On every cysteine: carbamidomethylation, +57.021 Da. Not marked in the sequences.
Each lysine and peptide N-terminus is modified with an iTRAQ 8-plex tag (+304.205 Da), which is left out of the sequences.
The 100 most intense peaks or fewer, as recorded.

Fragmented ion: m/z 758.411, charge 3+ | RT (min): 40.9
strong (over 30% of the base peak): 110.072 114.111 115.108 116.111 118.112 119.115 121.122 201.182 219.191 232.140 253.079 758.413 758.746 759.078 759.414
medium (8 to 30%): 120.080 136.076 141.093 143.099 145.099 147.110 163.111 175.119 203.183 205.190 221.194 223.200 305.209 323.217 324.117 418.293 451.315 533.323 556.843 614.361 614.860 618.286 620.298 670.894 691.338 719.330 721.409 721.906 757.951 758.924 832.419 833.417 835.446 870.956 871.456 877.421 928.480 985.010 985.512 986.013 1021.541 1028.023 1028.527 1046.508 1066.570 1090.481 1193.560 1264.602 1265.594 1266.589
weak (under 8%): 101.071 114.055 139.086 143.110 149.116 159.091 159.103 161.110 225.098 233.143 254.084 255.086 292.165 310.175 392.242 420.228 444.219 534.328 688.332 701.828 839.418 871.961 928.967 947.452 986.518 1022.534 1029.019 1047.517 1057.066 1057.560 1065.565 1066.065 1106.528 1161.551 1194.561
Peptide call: IDFKDVDLTSSPDGR (99%)
Chemical formula: C85[13C]14H161N25[15N]2O33 | Calculated mass: 2272.2160 Da | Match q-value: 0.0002 | Protein: Integrin alpha 8 (C7M84_014185, A0A3R7QHL0)
Annotation: 114.111 tag reporter | 115.108 tag reporter | 116.111 tag reporter | 118.112 tag reporter | 119.115 tag reporter | 121.122 tag reporter | 175.119 y_1 | 232.140 y_2 | 233.143 y_2 iso1 | 418.293 b_1 | 444.219 y_4 | 533.323 b_2 | 534.328 b_2 iso1 | 556.843 b_4^2+ | 614.361 b_5^2+ | 614.860 b_5^2+ iso1 | 618.286 y_6 | 719.330 y_7 | 721.409 b_7^2+ | 721.906 b_7^2+ iso1 | 758.413 precursor^3+ | 758.746 precursor^3+ iso1 | 759.078 precursor^3+ iso2 | 759.414 precursor^3+ iso3 | 832.419 y_8 | 833.417 y_8 iso1 | 870.956 y_13^2+ | 871.456 y_13^2+ iso1 | 871.961 y_13^2+ iso2 | 928.480 y_14^2+ | 947.452 y_9 | 1021.541 b_13^2+ | 1046.508 y_10 | 1047.517 y_10 iso1 | 1161.551 y_11

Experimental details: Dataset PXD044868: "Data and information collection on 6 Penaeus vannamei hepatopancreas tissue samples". Species sampled: Penaeus vannamei. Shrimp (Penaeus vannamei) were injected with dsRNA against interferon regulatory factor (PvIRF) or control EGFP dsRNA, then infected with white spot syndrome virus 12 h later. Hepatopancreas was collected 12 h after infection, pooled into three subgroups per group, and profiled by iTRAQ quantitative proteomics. Experimental condition: material: hepatopancreas; treatment: white spot syndrome virus infection; time: 12 h post infection. The digestion used trypsin. The data come from Q Exactive HF.